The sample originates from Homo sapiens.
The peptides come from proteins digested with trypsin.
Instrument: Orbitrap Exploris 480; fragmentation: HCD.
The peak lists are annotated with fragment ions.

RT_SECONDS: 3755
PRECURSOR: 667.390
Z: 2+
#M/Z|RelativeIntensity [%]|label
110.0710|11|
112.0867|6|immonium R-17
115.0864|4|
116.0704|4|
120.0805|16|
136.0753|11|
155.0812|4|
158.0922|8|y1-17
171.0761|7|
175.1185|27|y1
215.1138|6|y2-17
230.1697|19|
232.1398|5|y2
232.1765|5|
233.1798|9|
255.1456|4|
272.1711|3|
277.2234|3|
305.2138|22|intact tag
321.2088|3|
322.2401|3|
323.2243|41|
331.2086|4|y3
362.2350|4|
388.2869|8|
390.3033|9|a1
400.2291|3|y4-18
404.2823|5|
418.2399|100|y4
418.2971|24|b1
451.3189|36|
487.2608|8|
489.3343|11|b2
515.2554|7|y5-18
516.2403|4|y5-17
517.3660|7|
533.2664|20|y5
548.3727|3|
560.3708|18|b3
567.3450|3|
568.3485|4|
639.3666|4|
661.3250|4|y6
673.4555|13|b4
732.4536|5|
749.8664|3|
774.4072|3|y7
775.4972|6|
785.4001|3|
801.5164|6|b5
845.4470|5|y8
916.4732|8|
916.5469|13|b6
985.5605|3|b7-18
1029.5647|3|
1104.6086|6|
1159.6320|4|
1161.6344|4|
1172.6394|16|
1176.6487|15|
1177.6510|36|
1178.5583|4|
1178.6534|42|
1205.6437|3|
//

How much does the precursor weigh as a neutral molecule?
1332.765 Da. Working: subtract the proton mass 1.00728 from the m/z, then multiply by 2.

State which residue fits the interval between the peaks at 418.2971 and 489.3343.
The step is 71.0372; alanine (A) has residue mass 71.0371 and matches it.

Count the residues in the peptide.
Residues: 10.

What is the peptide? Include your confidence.
[+304.2071]-LAALQN[+0.9840]SVGR
Posterior probability: 99%
Alternative assignments: -

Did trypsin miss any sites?
Missed cleavages: none.

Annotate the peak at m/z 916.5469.
m/z 916.5469 is due to b6, that is, the first 6 residues (LAALQN), charge 1+.

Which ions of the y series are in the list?
y1, y2, y3, y4, y5, y6, y7 and y8.

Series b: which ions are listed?
b1, b2, b3, b4, b5 and b6.